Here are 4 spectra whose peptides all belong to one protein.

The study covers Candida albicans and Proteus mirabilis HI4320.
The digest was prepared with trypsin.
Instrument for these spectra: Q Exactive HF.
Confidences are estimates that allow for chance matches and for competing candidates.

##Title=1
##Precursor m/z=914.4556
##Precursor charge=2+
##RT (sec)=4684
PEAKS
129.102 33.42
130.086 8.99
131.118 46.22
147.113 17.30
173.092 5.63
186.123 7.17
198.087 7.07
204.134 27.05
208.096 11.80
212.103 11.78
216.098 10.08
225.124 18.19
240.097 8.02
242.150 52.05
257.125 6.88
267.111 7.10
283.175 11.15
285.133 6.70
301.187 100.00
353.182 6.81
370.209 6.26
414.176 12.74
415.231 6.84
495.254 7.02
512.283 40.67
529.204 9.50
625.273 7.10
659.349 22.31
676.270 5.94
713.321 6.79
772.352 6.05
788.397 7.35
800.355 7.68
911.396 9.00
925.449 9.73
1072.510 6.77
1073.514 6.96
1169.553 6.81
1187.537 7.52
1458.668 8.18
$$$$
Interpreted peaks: y3 at 301.187; b2 at 242.150; y5 at 512.283; y1-H2O at 129.102; y2 at 204.134; y6 at 659.349; b2-NH3 at 225.124; y1 at 147.113; internal FHE at 414.176; internal PN at 212.103; y3-H2O at 283.175; internal QS at 216.098; y8 at 925.449; internal DFHE at 529.204; y1-NH3 at 130.086; y10 at 1187.537; y7 at 788.397; y2-H2O at 186.123; internal HE at 267.111; internal QS-H2O at 198.087; y5-NH3 at 495.254; y9 13C at 1073.514; internal QQ at 257.125; y4 at 415.231; b3-NH3 at 353.182; b10 at 1169.553; y9 at 1072.510; internal FH at 285.133; b3 at 370.209
Top candidate: LQQSALDFHEFPNPGK
Estimated confidence: 0.99
Competing matches: none

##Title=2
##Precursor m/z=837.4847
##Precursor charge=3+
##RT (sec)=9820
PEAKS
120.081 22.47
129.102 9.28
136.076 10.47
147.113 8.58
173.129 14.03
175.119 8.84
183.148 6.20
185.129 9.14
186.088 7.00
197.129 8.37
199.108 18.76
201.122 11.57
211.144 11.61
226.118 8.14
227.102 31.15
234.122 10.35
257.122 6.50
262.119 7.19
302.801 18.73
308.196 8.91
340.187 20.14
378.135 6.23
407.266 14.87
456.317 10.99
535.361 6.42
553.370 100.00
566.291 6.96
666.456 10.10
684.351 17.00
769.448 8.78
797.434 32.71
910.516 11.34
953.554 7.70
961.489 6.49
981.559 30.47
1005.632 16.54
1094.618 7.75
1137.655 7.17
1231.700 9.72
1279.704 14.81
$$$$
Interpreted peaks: y5 at 553.370; b7 at 797.434; internal PE at 227.102; b9 at 981.559; internal PEI at 340.187; internal PE-CO at 199.108; b6 at 684.351; y9 at 1005.632; internal PPLV at 407.266; b12 at 1279.704; internal PL at 211.144; b8 at 910.516; y4 at 456.317; y6 at 666.456; y1-H2O at 129.102; internal LA at 185.129; internal LPP at 308.196; y1 at 147.113; a9 at 953.554; internal AN at 186.088; internal PL-CO at 183.148
Top candidate: MARDPLILALANPEPEILPPLVK
Estimated confidence: 0.99
Competing matches: none

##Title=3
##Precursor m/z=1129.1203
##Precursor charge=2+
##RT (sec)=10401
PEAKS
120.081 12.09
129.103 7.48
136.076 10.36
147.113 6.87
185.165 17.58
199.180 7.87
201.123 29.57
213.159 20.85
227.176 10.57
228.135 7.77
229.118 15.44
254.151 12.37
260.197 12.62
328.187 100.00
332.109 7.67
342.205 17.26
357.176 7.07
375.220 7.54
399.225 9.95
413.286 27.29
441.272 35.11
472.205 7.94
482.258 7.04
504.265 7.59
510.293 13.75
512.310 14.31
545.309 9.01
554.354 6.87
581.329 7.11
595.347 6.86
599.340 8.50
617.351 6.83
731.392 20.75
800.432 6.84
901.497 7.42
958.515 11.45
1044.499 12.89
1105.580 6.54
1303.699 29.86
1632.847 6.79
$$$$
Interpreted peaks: b3 at 328.187; b4 at 441.272; y12 at 1303.699; internal SL at 201.123; b2 at 213.159; y6 at 731.392; a2 at 185.165; internal DI at 229.118; y2 at 260.197; immonium F at 120.081; y9 at 958.515; internal II at 227.176; y5-H2O at 599.340; internal NLED at 472.205; internal II-CO at 199.180; internal IN at 228.135; y4 at 504.265; y3 at 375.220; y1-H2O at 129.103; y8 at 901.497; internal NLE at 357.176; y1 at 147.113; b5 at 554.354; y5 at 617.351; y15 at 1632.847; y10 at 1105.580
Top candidate: LVDIIASLEPTFGGINLEDIK
Estimated confidence: 0.99
Competing matches: none

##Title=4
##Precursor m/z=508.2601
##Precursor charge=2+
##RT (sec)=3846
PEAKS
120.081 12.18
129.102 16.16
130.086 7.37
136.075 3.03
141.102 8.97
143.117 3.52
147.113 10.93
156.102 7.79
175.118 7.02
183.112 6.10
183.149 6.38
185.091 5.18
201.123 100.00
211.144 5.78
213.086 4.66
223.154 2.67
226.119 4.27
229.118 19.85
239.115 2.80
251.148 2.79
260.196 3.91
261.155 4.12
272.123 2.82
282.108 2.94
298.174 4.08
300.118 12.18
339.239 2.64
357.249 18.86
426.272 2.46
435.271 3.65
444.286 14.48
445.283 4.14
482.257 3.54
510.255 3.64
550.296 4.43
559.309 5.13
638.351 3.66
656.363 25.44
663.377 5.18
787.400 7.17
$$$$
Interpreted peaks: a2 at 201.123; y6 at 656.363; b2 at 229.118; y3 at 357.249; y1-H2O at 129.102; y4 at 444.286; internal PDS at 300.118; y1 at 147.113; y1-NH3 at 130.086; y7 at 787.400; internal PL-CO at 183.149; internal PL at 211.144; internal SP at 185.091; y5 at 559.309; internal PD at 213.086; internal SPL at 298.174; y2 at 260.196; y6-H2O at 638.351; internal PDSPL at 510.255; internal PDS-H2O at 282.108; y3-H2O at 339.239; y4-H2O at 426.272
Top candidate: DIMPDSPLK
Estimated confidence: 0.99
Competing matches: none

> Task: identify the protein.
NADP-dependent malic enzyme (maeB, B4EY66, Proteus mirabilis).

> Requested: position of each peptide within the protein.
LQQSALDFHEFPNPGK (5-20), LVDIIASLEPTFGGINLEDIK (119-139), MARDPLILALANPEPEILPPLVK (277-299), DIMPDSPLK (681-689).

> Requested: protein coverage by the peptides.
Coverage by residue: 69 of 760 (9%).